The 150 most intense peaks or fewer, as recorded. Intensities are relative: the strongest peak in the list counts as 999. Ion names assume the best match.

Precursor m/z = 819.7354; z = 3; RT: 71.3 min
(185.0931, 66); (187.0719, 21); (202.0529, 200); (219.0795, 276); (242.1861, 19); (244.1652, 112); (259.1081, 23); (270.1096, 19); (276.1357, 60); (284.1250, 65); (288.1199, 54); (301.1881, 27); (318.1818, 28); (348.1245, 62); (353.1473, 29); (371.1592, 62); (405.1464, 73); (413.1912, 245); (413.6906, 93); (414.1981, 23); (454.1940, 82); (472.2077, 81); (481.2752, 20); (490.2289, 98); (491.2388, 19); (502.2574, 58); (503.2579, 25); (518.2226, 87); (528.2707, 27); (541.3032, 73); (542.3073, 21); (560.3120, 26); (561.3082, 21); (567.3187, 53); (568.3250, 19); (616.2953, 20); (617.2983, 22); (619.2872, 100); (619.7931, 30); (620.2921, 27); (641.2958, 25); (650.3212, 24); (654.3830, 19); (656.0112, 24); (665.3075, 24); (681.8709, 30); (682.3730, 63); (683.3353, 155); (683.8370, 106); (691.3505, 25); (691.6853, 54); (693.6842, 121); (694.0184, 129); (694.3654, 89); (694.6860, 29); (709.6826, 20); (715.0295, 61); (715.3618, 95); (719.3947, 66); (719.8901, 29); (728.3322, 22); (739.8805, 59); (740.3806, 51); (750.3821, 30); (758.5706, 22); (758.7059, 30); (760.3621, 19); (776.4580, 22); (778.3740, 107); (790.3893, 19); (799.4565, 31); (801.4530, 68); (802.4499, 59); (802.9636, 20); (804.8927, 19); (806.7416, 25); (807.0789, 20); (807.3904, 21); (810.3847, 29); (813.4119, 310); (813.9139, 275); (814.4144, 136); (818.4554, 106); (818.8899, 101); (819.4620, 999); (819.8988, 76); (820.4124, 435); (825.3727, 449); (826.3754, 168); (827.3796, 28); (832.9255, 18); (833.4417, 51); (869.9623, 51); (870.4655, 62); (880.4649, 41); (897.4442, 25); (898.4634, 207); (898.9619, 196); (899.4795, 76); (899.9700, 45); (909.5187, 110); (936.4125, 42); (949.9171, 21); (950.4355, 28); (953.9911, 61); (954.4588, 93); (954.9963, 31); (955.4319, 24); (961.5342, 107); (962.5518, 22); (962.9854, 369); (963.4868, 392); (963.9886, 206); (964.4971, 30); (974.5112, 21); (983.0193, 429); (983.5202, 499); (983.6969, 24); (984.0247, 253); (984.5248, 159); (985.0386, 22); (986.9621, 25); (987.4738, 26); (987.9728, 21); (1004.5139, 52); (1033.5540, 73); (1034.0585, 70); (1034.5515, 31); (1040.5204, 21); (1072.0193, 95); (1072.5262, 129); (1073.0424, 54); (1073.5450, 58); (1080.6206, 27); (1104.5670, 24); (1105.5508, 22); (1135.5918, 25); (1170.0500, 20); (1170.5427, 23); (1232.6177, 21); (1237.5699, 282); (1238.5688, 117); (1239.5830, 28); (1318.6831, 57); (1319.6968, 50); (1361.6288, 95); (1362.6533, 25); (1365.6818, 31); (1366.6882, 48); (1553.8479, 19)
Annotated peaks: 641.30 (y6), 825.37 (y8 +PS), 413.19 (y8++), 1237.57 (y12), 619.29 (y12++), 683.34 (y13++ +K), 739.88 (y14++ +I), 813.41 (y15++ +F), 869.96 (y16++ +I), 898.46 (y17++ +G), 962.99 (y18++ +E), 1072.02 (y20++ +AM(+15.99)), 936.41 (y9-H2O), 804.89 (y15-NH3++), 953.99 (y18-H2O++), 694.37 (b12-NH3++), 318.18 (internal GIF), 348.12 (internal AM(+15.99)E), 405.15 (internal AM(+15.99)EG), 413.69 (y8++ isotope), 619.79 (y12++ isotope), 620.29 (y12++ 2nd isotope), 683.84 (y13++ isotope), 740.38 (y14++ isotope), 813.91 (y15++ isotope), 814.41 (y15++ 2nd isotope), 826.38 (y8 isotope), 827.38 (y8 2nd isotope), 870.47 (y16++ isotope), 898.96 (y17++ isotope), 963.49 (y18++ isotope), 963.99 (y18++ 2nd isotope), 964.50 (y18++ 3rd isotope), 1072.53 (y20++ isotope), 1238.57 (y12 isotope), 1239.58 (y12 2nd isotope)
Possible peptides:
- WKAM(+15.99)EGIFIKPSVEPSAGHDEL (very likely, 90%)
Matched intensity: 38%
Taxon: Homo sapiens
Observed mass: 2456.184 Da
Stretches of unproven order: W1-K2, A3-M4, P11-E14, P15-S16, A17-L22

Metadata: organism=Homo sapiens. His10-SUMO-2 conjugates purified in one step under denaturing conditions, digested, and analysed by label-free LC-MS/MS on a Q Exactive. Experimental condition: strain: U2OS; treatment: hydroxyurea; time: 24 h; extract: His10-SUMO-2 conjugate purification (denaturing). Fragmented by HCD.